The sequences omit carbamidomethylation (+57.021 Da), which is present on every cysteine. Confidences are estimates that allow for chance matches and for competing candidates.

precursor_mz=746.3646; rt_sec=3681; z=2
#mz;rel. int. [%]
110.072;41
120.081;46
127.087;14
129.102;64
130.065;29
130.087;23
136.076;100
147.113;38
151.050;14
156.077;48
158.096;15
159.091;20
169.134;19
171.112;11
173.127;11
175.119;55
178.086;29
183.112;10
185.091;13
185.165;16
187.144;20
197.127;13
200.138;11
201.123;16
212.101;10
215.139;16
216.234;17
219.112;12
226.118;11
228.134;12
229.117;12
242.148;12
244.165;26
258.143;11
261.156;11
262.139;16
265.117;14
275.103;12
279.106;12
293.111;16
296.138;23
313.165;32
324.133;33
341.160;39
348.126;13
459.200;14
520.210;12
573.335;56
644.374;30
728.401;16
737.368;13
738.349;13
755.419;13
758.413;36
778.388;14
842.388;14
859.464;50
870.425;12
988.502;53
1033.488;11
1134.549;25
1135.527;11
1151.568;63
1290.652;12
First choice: [+26.0157]-QWYETNAPSTIR 0.85
Modifications: an acetaldehyde adduct on the N-terminus
Error: -0.5 ppm
Share of listed intensity explained: 47%
Bond coverage: 7 of 11
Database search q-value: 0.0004
Protein: Keratin, type I cytoskeletal 20 (Krt20, Q9D312)
Location: 111-122
Organism: Mus musculus
Measured neutral mass: 1490.715 Da
Stretches of unproven order: Q1-W2, P8-I11
Assigned peaks: a1+ at 127.087, immonium Y at 136.076, immonium W at 159.091, y1+ at 175.119, int(PS) at 185.091, int(TI-CO) at 187.144, int(TI-H2O) at 197.127, int(TI) at 215.139, int(YE-CO) at 265.117, int(YE-H2O) at 275.103, int(YE) at 293.111, a2+ at 313.165, b2-NH3+ at 324.133, b2+ at 341.160, y5+ at 573.335, y6+ at 644.374, y7+ at 758.413, y8+ at 859.464, y9+ at 988.502, y10-NH3+ at 1134.549, y10+ at 1151.568

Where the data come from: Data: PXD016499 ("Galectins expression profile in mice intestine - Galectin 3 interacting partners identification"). organism=Mus musculus. Experimental condition: strain: C57BL/6; material: jejunum enterocytes. The enzyme used for digestion was trypsin. MS2 fragmentation method: HCD.